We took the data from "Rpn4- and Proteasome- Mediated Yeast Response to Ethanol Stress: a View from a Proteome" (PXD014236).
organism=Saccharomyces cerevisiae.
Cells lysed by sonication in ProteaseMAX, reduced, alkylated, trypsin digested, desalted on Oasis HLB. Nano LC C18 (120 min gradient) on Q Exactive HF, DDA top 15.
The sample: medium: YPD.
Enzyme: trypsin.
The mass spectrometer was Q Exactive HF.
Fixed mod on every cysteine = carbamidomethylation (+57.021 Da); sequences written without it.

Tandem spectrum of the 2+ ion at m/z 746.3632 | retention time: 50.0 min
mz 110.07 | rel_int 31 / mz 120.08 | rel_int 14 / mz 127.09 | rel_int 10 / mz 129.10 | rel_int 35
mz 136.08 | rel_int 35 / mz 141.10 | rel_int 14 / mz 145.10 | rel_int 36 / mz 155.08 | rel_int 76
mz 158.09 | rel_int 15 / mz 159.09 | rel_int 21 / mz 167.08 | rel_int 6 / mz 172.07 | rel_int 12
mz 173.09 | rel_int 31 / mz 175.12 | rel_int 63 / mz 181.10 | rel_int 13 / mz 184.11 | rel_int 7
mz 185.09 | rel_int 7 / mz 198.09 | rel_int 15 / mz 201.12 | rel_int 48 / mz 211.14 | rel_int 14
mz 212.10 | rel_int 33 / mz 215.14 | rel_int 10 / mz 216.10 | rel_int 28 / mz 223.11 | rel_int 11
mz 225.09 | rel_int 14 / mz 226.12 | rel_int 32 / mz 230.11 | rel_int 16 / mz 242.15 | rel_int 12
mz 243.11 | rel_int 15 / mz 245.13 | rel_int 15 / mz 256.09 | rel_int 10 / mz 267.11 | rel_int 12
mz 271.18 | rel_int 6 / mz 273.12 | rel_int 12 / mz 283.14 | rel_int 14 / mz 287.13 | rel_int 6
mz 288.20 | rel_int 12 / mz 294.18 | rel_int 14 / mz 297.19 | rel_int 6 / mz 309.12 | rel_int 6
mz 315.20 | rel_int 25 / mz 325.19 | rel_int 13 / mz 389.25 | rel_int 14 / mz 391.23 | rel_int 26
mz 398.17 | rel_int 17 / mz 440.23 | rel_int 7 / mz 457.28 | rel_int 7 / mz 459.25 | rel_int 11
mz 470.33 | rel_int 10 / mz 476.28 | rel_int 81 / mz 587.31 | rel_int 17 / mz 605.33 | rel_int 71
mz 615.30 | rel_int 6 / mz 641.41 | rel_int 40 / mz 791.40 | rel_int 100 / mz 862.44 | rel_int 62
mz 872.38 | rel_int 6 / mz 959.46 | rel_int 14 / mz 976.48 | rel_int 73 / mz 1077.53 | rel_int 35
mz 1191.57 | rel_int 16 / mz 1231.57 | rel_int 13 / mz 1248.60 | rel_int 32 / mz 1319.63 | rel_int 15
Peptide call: ATAGNTNAWESTLR - 99%
Calculated mass: 1490.7114 Da
Intensity explained: 69%
Bonds covered: 12 of 13
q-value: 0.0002
Protein's organism: Saccharomyces cerevisiae
Observed mass: 1490.712 Da
Specificity: one end was not made by the enzyme
Residues whose order the peaks leave open: A1-T2
Identified fragments:
mz,ion
145.10,a2
155.08,b2-H2O
158.09,y1-NH3
159.09,immonium W
172.07,int GN
173.09,b2
175.12,y1
198.09,int NT-H2O
212.10,int TAG-H2O
215.14,int TL
216.10,int NT
226.12,b3-H2O
230.11,int TAG
243.11,int AGN
271.18,y2-NH3
273.12,int GNT
283.14,b4-H2O
287.13,int TNA
288.20,y2
389.25,y3
398.17,b5-NH3
459.25,y4-NH3
476.28,y4
587.31,y5-H2O
605.33,y5
791.40,y6
862.44,y7
959.46,y8-NH3
976.48,y8
1077.53,y9
1191.57,y10
1231.57,y11-NH3
1248.60,y11
1319.63,y12